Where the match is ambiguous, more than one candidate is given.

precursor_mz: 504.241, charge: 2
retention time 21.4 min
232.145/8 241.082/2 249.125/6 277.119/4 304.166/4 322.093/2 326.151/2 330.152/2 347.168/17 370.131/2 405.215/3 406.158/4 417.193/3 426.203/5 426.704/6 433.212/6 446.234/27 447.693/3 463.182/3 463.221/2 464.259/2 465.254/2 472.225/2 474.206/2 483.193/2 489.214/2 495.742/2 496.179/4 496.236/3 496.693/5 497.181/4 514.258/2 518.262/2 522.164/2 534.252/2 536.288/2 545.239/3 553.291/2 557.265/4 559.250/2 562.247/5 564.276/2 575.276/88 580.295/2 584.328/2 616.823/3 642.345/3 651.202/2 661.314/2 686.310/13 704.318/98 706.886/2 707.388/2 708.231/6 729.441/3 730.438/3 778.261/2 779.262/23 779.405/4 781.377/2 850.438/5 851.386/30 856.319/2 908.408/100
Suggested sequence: VGFEEVDGR [99%]
Formula: C43H66N12O16; Monoisotopic mass: 1006.4720 Da; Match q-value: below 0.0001; Neutral mass: 1006.467 Da; Residues the ladder does not order: G8-R9
Fragment matches: y2 +GR at 232.145, y3 +D at 347.168, y4 +V at 446.234, y5 +E at 575.276, y6 +E at 704.318, y7 +F at 851.386, y7++ at 426.203, y8 +G at 908.408, b3 +VGF at 304.166, b4 +E at 433.212, b5 +E at 562.247, b6 +V at 661.314, y5-H2O at 557.265, y6-H2O at 686.310, y7-H2O++ at 417.193, a4 at 405.215, a5 at 534.252, int FE at 277.119, int FEE at 406.158, int GFEE at 463.182

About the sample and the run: This sample is of Flavobacterium sp. F52 origin. Recorded for this sample: material: whole cells; medium: minimal A medium with glucose. The proteins had been digested by trypsin. Run on Orbitrap Fusion.